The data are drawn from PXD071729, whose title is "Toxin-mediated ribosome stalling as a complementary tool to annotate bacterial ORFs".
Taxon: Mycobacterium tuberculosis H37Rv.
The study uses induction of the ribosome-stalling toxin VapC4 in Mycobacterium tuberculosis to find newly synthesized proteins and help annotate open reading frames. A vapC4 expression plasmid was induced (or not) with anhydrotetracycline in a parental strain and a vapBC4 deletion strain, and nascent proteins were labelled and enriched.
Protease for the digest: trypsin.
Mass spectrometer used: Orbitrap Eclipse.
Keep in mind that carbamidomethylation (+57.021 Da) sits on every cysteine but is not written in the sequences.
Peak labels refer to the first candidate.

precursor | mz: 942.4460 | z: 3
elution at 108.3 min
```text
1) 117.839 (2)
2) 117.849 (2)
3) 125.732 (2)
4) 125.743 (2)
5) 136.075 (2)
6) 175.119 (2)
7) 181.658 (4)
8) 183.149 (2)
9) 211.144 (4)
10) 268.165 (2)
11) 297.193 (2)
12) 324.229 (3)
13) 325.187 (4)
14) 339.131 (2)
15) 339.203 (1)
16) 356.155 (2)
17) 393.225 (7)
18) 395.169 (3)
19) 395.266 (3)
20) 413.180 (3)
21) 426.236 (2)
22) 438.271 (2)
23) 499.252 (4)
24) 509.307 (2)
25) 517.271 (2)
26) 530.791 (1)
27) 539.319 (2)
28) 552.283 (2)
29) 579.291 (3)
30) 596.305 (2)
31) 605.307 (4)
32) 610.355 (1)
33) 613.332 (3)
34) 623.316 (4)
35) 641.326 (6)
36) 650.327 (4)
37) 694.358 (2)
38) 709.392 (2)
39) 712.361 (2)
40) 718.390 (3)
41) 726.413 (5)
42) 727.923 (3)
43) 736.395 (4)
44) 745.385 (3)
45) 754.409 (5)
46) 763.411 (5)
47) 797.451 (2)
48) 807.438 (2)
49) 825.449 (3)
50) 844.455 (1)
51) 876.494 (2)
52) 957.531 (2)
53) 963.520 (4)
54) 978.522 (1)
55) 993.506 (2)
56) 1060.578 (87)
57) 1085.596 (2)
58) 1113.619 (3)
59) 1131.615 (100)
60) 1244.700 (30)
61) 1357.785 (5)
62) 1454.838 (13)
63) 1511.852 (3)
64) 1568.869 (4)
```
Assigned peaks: y1 (175.119), y5 (517.271), y7 (745.385), y8 (844.455), y9 (957.531), y11 (1085.596), y13-H2O^2 (613.332), b4-H2O (413.180), imm. Y (136.075)
Peptide: IMADAGCQCVYVVDSAGALVLDGVADR
P(correct): 0.60
Runners-up: something unlisted, probability 0.40
Probable second peptide in the scan: AGSTGGPLIAPSILAADFAR, 2+, precursor 943.01. Ions: y3 (393.225), y5 (579.291), b8 (641.326), y6 (650.327), b9 (754.409), y7 (763.411), b10 (825.449), y8 (876.494), y9 (963.520), y10 (1060.578), y11 (1131.615), y12 (1244.700), y13 (1357.785), y14 (1454.838), y15 (1511.852), y16 (1568.869)